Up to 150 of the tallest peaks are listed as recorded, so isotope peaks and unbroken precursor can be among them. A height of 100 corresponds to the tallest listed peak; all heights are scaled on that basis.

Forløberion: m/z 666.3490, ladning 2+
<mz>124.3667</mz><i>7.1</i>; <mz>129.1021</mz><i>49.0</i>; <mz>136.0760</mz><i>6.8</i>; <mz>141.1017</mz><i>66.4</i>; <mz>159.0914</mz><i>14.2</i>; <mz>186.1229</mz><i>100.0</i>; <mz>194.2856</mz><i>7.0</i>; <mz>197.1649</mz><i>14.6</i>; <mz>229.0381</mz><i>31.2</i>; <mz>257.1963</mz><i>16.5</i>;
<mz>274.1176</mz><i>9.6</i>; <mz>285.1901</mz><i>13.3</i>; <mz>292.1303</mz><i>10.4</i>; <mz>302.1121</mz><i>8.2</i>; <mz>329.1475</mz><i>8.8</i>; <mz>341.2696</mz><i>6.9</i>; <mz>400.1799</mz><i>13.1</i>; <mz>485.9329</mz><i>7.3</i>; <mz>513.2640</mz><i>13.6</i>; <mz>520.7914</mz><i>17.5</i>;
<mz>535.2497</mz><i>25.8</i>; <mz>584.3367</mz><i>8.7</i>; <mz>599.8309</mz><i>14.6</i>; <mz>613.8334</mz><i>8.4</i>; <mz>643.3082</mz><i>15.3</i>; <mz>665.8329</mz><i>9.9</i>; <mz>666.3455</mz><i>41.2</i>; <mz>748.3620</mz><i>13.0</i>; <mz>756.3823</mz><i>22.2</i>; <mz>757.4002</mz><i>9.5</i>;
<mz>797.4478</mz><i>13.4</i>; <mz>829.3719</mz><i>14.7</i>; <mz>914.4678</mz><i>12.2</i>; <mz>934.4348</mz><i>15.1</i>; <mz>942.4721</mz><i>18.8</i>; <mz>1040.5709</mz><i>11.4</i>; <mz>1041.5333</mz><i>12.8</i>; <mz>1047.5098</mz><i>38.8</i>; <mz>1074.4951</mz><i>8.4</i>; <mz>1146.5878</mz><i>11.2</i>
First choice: [Carbamidomethyl]-KVIADNVKDWS
Assignment confidence: 70%
Could also be: K[Carbamidomethyl]VIADNVKDWS (15%)
Positional isomers that this scan does not fully resolve.
From protein: Triosephosphate isomerase (TPI1, P60174); Precursor neutral mass: 1330.683 Da
Interpreted peaks (best match): 159.0914 = imm(W), 186.1229 = b1, 257.1963 = a2, 274.1176 = y2-18, 285.1901 = b2, 292.1303 = y2, 302.1121 = internal-DW, 329.1475 = internal-DNV, 400.1799 = internal-ADNV, 520.7914 = b9^2, 535.2497 = y4, 584.3367 = b5, 613.8334 = b10^2, 748.3620 = y6, 797.4478 = b7, 934.4348 = y8, 1040.5709 = b9, 1047.5098 = y9, 1146.5878 = y10

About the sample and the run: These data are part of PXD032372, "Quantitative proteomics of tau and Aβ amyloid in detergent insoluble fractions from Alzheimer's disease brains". Taxonomy: Homo sapiens. Sample conditions: material: frontal cortex; clinical group: Alzheimer's disease. The peptides result from digestion with Lys-N. Mass spectrometer Orbitrap Eclipse, fragmentation HCD.